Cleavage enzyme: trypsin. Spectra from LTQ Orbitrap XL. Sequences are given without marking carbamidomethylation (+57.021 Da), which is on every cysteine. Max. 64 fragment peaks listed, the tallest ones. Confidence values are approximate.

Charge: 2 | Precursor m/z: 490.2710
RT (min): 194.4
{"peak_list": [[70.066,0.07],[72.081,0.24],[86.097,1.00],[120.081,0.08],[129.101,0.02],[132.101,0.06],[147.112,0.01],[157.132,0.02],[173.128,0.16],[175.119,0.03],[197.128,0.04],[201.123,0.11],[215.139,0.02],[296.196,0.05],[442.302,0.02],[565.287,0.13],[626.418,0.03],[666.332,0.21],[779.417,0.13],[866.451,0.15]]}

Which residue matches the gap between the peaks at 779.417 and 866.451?
The spacing comes out at 87.034. That corresponds to serine (S), residue mass 87.032.

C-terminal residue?
Arginine (R)

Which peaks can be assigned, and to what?
| m/z | ion |
|---|---|
| 86.097 | L/I immonium |
| 666.332 | y5 |
| 173.128 | a2 |
| 866.451 | y7 |
| 779.417 | y6 |
| 565.287 | y4 |
| 201.123 | b2 |
| 120.081 | F immonium |
| 296.196 | b3-H2O |
| 197.128 | internal LT-H2O |
| 175.119 | y1 |
| 215.139 | internal LT |

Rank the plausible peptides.
LSLTGWFR (firm)

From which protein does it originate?
Fe2OG dioxygenase domain-containing protein (PP_5159, Q88CM1), residues 193 to 200.